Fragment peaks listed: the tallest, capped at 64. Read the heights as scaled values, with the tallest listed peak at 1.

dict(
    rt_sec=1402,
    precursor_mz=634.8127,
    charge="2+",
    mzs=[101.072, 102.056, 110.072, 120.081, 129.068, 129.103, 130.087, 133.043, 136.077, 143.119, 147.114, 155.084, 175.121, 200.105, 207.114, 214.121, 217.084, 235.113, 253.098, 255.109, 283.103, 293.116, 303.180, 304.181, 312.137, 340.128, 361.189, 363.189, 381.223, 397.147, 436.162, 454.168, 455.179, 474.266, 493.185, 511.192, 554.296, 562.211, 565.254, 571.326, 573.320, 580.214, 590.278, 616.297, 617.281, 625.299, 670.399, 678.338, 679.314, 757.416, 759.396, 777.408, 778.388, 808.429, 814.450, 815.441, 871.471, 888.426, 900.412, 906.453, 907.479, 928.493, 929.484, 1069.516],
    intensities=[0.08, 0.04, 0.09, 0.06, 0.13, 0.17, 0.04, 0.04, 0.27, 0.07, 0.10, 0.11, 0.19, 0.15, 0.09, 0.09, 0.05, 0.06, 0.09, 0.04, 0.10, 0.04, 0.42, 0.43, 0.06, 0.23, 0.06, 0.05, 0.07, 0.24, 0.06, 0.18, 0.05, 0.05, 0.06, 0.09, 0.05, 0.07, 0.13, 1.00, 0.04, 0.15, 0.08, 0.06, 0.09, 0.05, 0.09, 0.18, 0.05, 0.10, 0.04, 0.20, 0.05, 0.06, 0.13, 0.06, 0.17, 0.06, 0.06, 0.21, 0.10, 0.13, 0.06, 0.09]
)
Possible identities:
1. GAAYEVLSDSEK - 99%
Modified residues: none | Formula: C54H85N13O22 | Theoretical neutral mass: 1267.5932 Da | Precursor mass error: +13.9 ppm | Share of listed intensity explained: 25% | Bond coverage: 8 of 11 | From protein: DnaJ homolog subfamily B member 11 (DNAJB11, Q9UBS4) | Protein positions: 71-82 | Measured neutral mass: 1267.611 Da | Cleavage: one end was not made by the enzyme
Fragment assignments: 147.114 y1 | 363.189 y3 | 565.254 y5 | 678.338 y6 | 777.408 y7 | 906.453 y8 | 1069.516 y9 | 129.068 b2 | 200.105 b3 | 129.103 y1-H2O | 130.087 y1-NH3 | 759.396 y7-H2O | 888.426 b9-H2O | 101.072 a2 | 102.056 imm. E | 136.077 imm. Y

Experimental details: Organism(s): Homo sapiens. Recorded for this sample: strain: HK-2; material: cells. Peptides were generated by digestion with trypsin. Spectra were acquired by HCD fragmentation; the instrument was Q Exactive.